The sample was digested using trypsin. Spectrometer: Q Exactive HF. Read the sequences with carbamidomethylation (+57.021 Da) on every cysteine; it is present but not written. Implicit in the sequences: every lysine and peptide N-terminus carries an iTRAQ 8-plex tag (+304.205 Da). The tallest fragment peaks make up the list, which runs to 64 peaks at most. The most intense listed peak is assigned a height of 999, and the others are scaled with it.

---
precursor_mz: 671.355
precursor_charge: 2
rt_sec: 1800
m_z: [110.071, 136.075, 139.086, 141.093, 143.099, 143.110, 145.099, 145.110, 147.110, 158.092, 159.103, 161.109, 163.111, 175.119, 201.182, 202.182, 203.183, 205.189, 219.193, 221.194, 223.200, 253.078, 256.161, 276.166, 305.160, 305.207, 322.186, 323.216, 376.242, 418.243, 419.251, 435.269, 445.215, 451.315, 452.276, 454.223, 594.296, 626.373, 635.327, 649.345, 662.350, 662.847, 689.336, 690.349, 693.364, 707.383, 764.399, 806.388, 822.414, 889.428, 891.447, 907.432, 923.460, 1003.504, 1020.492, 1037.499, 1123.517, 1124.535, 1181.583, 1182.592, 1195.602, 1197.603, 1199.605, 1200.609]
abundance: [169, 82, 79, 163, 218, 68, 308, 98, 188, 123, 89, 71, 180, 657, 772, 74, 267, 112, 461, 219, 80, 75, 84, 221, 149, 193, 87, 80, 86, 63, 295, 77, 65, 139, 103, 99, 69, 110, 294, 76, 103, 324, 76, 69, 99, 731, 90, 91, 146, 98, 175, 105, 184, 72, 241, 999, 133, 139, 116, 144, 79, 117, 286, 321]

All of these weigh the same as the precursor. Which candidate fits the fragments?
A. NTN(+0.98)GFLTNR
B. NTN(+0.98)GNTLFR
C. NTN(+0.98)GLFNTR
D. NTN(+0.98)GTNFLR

B
Matched b and y fragment ions: 6 for A, 10 for B, 7 for C and 8 for D.

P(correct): 0.99
Fragment ions:
mz,ion
158.092,y1-17
175.119,y1
305.160,y2-17
322.186,y2
418.243,y3-17
419.251,b1
435.269,y3
635.327,b3
662.350,p-18^2
662.847,p-17^2
690.349,y6-17
707.383,y6
806.388,b5
822.414,y7
889.428,b6-18
907.432,b6
923.460,y8
1003.504,b7-17